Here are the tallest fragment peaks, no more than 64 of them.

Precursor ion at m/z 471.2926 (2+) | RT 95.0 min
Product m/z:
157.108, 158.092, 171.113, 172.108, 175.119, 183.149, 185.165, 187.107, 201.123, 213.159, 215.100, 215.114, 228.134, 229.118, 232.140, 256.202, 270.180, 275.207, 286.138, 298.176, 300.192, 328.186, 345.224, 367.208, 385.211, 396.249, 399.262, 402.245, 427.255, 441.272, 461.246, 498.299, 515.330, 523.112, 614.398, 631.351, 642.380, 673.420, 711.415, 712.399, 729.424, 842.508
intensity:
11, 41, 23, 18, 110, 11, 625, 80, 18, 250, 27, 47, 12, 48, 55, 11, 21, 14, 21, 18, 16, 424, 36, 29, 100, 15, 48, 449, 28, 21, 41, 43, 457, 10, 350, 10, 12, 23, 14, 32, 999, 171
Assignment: VLDVLGIGR [0.99]
Formula: C42H76N12O12
Theoretical neutral mass: 940.5706 Da
Explained intensity: 93%
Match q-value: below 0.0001
Taxon: Ruegeria pomeroyi
Order not fixed by the main ion series: none
Peak labels:
157.108 → y1-H2O
158.092 → y1-NH3
171.113 → internal LG
175.119 → y1
185.165 → a2
187.107 → internal DV-CO
201.123 → internal LD-CO
213.159 → b2
215.100 → internal DV
215.114 → y2-NH3
228.134 → internal GIG
229.118 → internal LD
232.140 → y2
270.180 → internal VLG
300.192 → a3
328.186 → b3
345.224 → y3
399.262 → a4
402.245 → y4
427.255 → b4
441.272 → internal LDVL
498.299 → y5-NH3
515.330 → y5
614.398 → y6
711.415 → y7-H2O
712.399 → y7-NH3
729.424 → y7
842.508 → y8

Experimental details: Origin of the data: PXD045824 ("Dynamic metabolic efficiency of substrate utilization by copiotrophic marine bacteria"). The study's record names Alteromonas macleodii and Ruegeria pomeroyi DSS-3. Recorded for this sample: strain: DSS-3; material: cells; medium: acetate. Cleaved with trypsin. Acquired on Orbitrap Fusion.